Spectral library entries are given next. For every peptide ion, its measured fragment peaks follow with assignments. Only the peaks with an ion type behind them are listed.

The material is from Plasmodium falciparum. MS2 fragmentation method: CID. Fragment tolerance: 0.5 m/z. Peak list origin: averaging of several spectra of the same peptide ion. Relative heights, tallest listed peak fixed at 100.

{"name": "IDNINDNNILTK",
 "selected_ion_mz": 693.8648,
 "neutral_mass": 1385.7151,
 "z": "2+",
 "peaks": [[1139.61, 6, "b10"], [1044.62, 12, "y9"], [1026.53, 22, "b9"], [932.56, 31, "y8 M+1"], [931.56, 48, "y8"], [818.63, 8, "y7 M+1"], [817.46, 15, "y7"], [799.34, 16, "b7"], [684.79, 100, "prec-H2O²⁺"], [588.42, 6, "y5"], [580.01, 19, "y10²⁺"], [456.25, 6, "b4"], [428.26, 15, "a4"], [361.23, 12, "y3"], [343.21, 11, "b3"], [248.16, 11, "y2"]]}
How sure: 99%

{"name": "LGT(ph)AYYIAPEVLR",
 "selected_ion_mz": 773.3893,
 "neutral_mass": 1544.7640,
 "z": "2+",
 "peaks": [[1194.53, 6, "y10"], [1123.70, 8, "y9"], [961.54, 27, "y8 M+1"], [960.48, 76, "y8"], [836.44, 25, "b8-H3PO4 M+1"], [835.53, 39, "b8-H3PO4"], [798.47, 12, "y7 M+1"], [797.40, 50, "y7"], [764.16, 86, "prec-H2O²⁺"], [685.37, 24, "y6 M+1"], [684.48, 100, "y6"], [652.43, 18, "b6-H3PO4 M+1"], [651.27, 47, "b6-H3PO4"], [639.56, 13, "y11-H3PO4²⁺"], [614.36, 26, "y5 M+1"], [613.41, 59, "y5"], [586.35, 7, "b5"], [489.30, 16, "b5-H3PO4 M+1"], [488.39, 44, "b5-H3PO4"], [325.23, 7, "b4-H3PO4"]]}
How sure: 99%